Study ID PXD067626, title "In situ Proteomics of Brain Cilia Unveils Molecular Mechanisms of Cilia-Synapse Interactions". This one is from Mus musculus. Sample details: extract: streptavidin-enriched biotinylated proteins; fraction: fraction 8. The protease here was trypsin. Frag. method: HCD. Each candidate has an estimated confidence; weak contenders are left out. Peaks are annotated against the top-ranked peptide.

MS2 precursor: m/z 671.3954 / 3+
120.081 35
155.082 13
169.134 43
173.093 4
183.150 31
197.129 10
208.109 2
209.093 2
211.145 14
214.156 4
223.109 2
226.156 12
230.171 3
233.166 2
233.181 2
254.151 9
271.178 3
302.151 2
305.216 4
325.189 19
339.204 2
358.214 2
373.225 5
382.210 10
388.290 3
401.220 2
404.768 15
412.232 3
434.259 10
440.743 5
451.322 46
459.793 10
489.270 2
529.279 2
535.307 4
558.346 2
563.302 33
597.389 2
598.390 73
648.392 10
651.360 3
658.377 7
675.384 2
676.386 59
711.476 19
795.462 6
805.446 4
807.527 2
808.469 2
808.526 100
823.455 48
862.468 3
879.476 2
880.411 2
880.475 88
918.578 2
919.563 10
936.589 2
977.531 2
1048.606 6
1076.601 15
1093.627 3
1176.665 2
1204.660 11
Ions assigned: 120.081 imm F, 155.082 int(GP), 169.134 int(PV-CO), 183.150 int(PL-CO), 197.129 int(PV), 211.145 int(PL), 254.151 int(GPV), 302.151 int(FGP), 305.216 tag ion, 325.189 int(PVQ), 339.204 int(QPL), 358.214 int(PLF), 382.210 int(GPVQ), 401.220 int(FGPV), 404.768 y4^2+, 434.259 b1, 451.322 y1, 535.307 a2, 558.346 y7-NH3^2+, 563.302 b2, 598.390 y2, 648.392 a3, 658.377 b3-H2O, 676.386 b3, 711.476 y3, 795.462 a4, 805.446 b4-H2O, 808.526 y4, 823.455 b4, 862.468 b5-H2O, 880.475 b5, 919.563 y5-NH3, 936.589 y5, 977.531 b6, 1048.606 a7, 1076.601 b7, 1176.665 a8, 1204.660 b8
Proposed peptide: [TMTpro]-EEIFGPVQPLFK[TMTpro] (0.99)
Formula: C84[13C]14H152N16[15N]4O24
Monoisotopic mass: 2011.1639 Da
Precursor mass error: +0.2 ppm
Share of listed intensity explained: 90%
Bonds covered: 11 of 11
Neutral mass: 2011.164 Da
Residues whose order the peaks leave open: none